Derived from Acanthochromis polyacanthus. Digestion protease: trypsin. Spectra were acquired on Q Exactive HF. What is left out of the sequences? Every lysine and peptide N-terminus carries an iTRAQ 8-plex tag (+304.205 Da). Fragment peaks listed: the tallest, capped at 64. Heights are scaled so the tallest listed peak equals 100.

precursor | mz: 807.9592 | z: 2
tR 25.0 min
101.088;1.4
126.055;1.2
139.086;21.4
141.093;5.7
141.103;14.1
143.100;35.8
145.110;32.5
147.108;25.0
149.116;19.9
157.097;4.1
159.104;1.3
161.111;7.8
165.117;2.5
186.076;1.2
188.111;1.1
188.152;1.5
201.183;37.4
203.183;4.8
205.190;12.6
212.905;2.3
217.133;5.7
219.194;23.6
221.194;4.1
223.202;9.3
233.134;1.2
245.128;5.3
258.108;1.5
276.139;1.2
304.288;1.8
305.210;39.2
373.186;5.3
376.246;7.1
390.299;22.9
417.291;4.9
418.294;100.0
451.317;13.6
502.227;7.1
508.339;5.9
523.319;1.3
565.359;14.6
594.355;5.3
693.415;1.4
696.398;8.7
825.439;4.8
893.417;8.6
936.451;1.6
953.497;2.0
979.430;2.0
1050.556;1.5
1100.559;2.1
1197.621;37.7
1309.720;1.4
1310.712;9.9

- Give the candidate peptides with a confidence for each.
  IPFQEMGGK (confident)

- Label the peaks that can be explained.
  b1 at 418.294, cleaved tag at 305.210, y8 at 1197.621, a1 at 390.299, y3 at 565.359, y1 at 451.317, y4 at 696.398, int(PFQE) at 502.227, y2 at 508.339, int(PFQ) at 373.186, y5 at 825.439, y7 at 1100.559, y6 at 953.497, b6 at 1050.556

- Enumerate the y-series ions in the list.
  y1, y2, y3, y4, y5, y6, y7 and y8.

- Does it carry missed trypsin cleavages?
  None were missed.

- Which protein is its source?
  Synaptotagmin IIa (A0A3Q1GQI1), residues 223 to 231; number of other genes with the same peptide: 1.